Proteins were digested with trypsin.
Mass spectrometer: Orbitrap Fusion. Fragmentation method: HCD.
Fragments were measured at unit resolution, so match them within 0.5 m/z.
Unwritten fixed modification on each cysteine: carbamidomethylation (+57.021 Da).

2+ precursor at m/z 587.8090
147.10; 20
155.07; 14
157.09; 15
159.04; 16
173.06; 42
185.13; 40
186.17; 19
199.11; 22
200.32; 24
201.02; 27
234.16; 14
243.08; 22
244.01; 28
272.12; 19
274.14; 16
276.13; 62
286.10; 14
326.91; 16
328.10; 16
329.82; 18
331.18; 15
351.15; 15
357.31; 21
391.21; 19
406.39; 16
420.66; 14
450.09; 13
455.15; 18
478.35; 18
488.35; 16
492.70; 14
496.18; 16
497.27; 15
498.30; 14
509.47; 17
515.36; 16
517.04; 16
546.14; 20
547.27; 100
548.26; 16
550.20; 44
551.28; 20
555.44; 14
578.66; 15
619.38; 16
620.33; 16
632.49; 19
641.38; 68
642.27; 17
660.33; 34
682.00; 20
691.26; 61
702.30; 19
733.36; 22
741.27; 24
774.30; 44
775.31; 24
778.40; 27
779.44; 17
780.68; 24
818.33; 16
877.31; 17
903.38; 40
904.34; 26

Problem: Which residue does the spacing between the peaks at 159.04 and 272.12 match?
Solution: Gap 113.08: leucine or isoleucine (L/I), residue mass 113.08.

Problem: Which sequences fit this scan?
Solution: SALENIGVDTR
P(correct): 99%
Alternative assignments: none found

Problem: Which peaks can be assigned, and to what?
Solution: {"y1-H2O+": 157.09, "b2+": 159.04, "b3+": 272.12, "y5++": 274.14, "y2+": 276.13, "y3+": 391.21, "y5+": 547.27, "y5+ 13C": 548.26, "y6+": 660.33, "y7+": 774.30, "y7+ 13C": 775.31, "y8+": 903.38, "y8+ 13C": 904.34}

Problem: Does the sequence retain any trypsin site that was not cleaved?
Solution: No missed sites.

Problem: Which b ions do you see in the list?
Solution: b2 and b3.

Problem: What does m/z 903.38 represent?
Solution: m/z 903.38 corresponds to y8+, i.e. the last 8 residues (ENIGVDTR), charge 1+.

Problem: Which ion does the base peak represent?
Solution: m/z 547.27 represents y5+, namely the last 5 residues (GVDTR), charge 1+.